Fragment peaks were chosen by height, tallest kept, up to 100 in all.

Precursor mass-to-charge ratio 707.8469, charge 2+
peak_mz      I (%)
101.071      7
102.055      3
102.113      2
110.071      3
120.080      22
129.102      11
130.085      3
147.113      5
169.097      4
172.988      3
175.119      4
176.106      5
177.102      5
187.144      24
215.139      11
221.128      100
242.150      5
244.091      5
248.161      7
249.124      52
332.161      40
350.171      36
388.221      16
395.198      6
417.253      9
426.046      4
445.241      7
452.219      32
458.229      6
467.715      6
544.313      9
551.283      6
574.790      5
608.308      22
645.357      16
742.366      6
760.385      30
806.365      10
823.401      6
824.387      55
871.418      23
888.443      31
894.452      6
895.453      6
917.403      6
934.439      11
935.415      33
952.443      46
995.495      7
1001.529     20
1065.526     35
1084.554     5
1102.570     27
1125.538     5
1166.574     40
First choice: TFTLQDTGVGM[Oxidation]TK 99%
Calculated monoisotopic mass: 1413.6810 Da
Mass error: -1.2 ppm
Species: Toxoplasma gondii
Neutral mass: 1413.679 Da
Order taken from the database: T1-F2, D6-T7
Interpreted peaks: 101.071 immonium Q, 120.080 immonium F, 129.102 y1-H2O, 130.085 y1-NH3, 147.113 y1, 187.144 TL-CO internal, 215.139 TL internal, 221.128 a2, 242.150 LQ internal, 244.091 QD internal, 248.161 y2, 249.124 b2, 332.161 b3-H2O, 350.171 b3, 388.221 y4-CH4SO, 395.198 y3, 445.241 b4-H2O, 452.219 y4, 467.715 y9-H2O 2+, 544.313 y6-CH4SO, 551.283 y5, 574.790 y11-H2O 2+, 608.308 y6, 645.357 y7-CH4SO, 760.385 y8-CH4SO, 806.365 y8-H2O, 824.387 y8, 888.443 y9-CH4SO, 934.439 y9-H2O, 935.415 y9-NH3, 952.443 y9, 1001.529 y10-CH4SO, 1065.526 y10, 1102.570 y11-CH4SO, 1166.574 y11

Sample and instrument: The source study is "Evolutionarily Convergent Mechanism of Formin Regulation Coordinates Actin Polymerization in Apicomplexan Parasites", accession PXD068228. Material from Toxoplasma gondii ME49 was analysed. The study asks how formin 1 (FRM1) in Toxoplasma gondii is positioned at the parasite apex and regulated during the switch from intracellular replication to motility. Proteins bound to beads, likely co-purifying with FRM1, were identified by mass spectrometry; this revealed a complex with a protein methyltransferase. Sample conditions: strain: ME49; extract: in-gel tryptic digest. The proteins underwent trypsin digestion. What were the spectra measured on? Orbitrap Eclipse.